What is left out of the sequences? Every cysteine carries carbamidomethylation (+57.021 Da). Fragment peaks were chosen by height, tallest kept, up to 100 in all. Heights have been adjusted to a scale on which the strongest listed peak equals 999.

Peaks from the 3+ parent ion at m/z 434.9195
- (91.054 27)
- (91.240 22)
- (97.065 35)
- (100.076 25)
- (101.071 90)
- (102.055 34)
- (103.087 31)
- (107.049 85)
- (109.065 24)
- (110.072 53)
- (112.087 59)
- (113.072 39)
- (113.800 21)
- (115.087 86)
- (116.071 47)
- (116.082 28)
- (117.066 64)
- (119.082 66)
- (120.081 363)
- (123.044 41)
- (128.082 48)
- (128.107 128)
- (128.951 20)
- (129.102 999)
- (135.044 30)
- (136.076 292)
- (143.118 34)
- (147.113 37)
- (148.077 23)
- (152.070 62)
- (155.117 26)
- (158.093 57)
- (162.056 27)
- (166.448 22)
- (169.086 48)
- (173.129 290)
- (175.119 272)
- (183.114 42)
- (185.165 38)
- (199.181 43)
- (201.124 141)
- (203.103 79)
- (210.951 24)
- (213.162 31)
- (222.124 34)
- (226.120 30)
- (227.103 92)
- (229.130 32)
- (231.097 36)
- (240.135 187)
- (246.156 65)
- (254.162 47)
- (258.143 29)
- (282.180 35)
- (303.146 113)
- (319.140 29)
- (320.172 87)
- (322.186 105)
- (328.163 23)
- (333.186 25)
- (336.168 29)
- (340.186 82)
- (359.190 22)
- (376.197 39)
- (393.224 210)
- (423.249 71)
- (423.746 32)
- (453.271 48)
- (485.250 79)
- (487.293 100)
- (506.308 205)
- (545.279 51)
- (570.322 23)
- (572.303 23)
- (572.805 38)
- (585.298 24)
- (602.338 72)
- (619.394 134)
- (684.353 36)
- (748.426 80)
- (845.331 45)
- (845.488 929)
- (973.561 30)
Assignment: VTEKPEILFAR
Confidence in the match: confident, 99%
Molecular formula: C60H99N15O17
Theoretical neutral mass: 1301.7343 Da
Precursor mass error: +1.8 ppm
Explained intensity: 51%
Bond coverage: 10 of 10
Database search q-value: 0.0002
Protein match: Methionine--tRNA ligase (metG, B0MFJ8)
Position in protein: 499-509
Protein's organism: Anaerostipes caccae
Observed mass: 1301.737 Da
Peaks accounted for: y1 175.119, y2 246.156, y3 393.224, y4 506.308, y5 619.394, y6 748.426, y7 845.488, y7^2 423.249, y8^2 487.293, y10^2 602.338, b2 201.124, b6 684.353, y1-17 158.093, y2-17 229.130, y3-17 376.197, b2-18 183.114, a2 173.129, internal TE-28 203.103, internal PE 227.103, internal TE 231.097, internal EK-18 240.135, internal EK 258.143, internal PEI 340.186, internal TEK 359.190, internal PEIL 453.271, E immonium 102.055, R-17 immonium 112.087, F immonium 120.081

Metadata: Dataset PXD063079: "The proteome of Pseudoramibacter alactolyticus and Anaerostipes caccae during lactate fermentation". Organisms in this study: Anaerostipes caccae and Pseudoramibacter alactolyticus. Proteins were proteolysed with trypsin. Mass spectrometer: Q Exactive. Fragmentation method: HCD.